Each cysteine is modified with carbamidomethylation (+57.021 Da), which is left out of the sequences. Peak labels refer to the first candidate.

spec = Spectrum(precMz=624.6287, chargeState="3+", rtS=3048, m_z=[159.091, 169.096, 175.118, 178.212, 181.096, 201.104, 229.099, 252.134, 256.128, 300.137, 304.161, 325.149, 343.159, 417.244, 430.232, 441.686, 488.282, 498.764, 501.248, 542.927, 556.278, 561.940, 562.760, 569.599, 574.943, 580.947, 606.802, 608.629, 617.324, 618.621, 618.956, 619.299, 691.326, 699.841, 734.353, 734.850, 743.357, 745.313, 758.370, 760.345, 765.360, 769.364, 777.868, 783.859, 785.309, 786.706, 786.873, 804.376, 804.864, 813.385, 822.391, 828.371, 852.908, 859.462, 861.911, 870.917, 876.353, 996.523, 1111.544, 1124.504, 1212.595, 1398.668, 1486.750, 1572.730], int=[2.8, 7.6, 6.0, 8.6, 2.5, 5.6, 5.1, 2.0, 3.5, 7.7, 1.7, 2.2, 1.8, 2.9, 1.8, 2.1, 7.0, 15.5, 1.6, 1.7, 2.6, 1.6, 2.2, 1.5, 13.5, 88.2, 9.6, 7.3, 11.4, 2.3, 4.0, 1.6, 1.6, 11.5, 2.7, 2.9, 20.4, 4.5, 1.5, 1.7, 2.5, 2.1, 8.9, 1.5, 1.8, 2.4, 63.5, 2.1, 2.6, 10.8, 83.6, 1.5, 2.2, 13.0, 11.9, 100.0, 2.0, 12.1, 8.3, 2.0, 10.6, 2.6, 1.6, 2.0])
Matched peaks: 175.118 = y1, 304.161 = y2, 417.244 = y3, 488.282 = y4, 617.324 = y5, 859.462 = y6, 430.232 = y6++, 996.523 = y7, 498.764 = y7++, 1111.544 = y8, 556.278 = y8++, 1212.595 = y9, 606.802 = y9++, 1398.668 = y10, 699.841 = y10++, 743.357 = y11++, 1572.730 = y12, 786.873 = y12++, 822.391 = y13++, 870.917 = y14++, 580.947 = y14+++, 229.099 = b2, 300.137 = b3, 876.353 = b8, 691.326 = y10-NH3++, 734.353 = y11-H2O++, 734.850 = y11-NH3++, 777.868 = y12-H2O++, 813.385 = y13-H2O++, 861.911 = y14-H2O++, 201.104 = a2, 618.621 = precursor-H2O+++, 618.956 = precursor-NH3+++, 169.096 = internal PA, 256.128 = internal PAS, 343.159 = internal PASS, 159.091 = Imm-W
Top hit: MPASSWTDHK[GG]EALER, 0.99
Modifications: a diglycine remnant of ubiquitin on K10
Formula: C79H122N24O27S
Intensity explained: 88%
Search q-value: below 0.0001
Protein's organism: Homo sapiens
Measured neutral mass: 1870.864 Da
Residues the ladder does not order: none

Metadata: The origin of the sample is Homo sapiens. HEK293T lysates trypsin-digested; K-ε-GG ubiquitin remnant peptides enriched (PTMScan kit); EASY-nLC 1200 C18 120-min gradient; Orbitrap Fusion Lumos DDA, HCD 30%. Recorded for this sample: strain: HEK293T; material: cells; extract: K-ε-GG ubiquitin remnant peptide enrichment. The enzyme used for digestion was trypsin. Spectra were acquired by HCD fragmentation; the instrument was Orbitrap Fusion Lumos.